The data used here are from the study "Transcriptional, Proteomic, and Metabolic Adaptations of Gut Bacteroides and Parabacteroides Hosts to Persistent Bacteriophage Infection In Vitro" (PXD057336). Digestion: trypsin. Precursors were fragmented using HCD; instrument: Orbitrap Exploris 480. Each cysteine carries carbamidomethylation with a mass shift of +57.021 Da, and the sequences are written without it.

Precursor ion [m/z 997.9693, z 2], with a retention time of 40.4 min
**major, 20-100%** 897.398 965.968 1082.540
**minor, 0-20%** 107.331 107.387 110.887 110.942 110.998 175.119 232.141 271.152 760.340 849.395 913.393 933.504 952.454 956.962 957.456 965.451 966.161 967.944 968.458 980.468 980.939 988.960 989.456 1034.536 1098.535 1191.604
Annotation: {"y1": 175.119, "y2": 232.141, "y8": 760.340, "y9": 897.398, "b2": 271.152, "b10": 1098.535, "b10-CH4SO": 1034.536, "precursor-CH4SO^2": 965.968, "precursor-H2O^2": 988.960, "precursor-NH3^2": 989.456}
Candidates, best first:
1. NRGVVM[+15.9949]NPVDHPMGGGEGR (fairly high)
Intensity explained: 63%
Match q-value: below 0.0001
Observed mass: 1993.924 Da
Residues whose order the peaks leave open: N1-R2, G3-D10, P12-E17